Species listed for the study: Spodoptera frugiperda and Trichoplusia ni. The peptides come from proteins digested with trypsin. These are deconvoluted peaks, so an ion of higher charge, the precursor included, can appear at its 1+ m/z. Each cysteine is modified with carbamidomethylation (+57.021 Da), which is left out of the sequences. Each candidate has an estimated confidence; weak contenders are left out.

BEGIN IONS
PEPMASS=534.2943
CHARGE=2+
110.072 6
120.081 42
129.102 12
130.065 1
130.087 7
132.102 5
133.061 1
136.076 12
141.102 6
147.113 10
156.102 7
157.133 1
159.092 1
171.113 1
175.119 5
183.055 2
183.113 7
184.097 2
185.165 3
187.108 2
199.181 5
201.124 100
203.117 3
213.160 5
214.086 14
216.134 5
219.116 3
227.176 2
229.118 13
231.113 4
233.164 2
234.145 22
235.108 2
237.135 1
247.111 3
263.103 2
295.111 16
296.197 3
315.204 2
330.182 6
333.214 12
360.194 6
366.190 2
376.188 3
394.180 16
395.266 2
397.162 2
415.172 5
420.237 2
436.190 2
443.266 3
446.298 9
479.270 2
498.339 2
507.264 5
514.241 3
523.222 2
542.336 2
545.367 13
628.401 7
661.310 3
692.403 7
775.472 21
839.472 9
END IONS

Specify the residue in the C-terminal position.
Lysine, symbol K.

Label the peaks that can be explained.
201.124,a2
120.081,immonium F
234.145,y2
775.472,y7-CH4SO
295.111,internal FM[Oxidation]
394.180,internal FM[Oxidation]V
229.118,b2
545.367,y5
129.102,y1-H2O
333.214,y3
147.113,y1
839.472,y7
446.298,y4
692.403,y6
628.401,y6-CH4SO
130.087,y1-NH3
360.194,internal M[Oxidation]VL
216.134,y2-H2O
507.264,internal IFM[Oxidation]V
213.160,internal VL
376.188,b3
185.165,internal VL-CO
247.111,internal M[Oxidation]V
219.116,internal M[Oxidation]V-CO
420.237,y7++
523.222,b4
187.108,internal VS
315.204,y3-H2O

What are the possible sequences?
DIFM[Oxidation]VLVSK - 99%

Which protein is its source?
Uncharacterized protein LOC118276972 (LOC118276972, A0A9R0EQR7, Spodoptera frugiperda), residues 438 to 446; the same sequence is also encoded elsewhere (other genes: 1).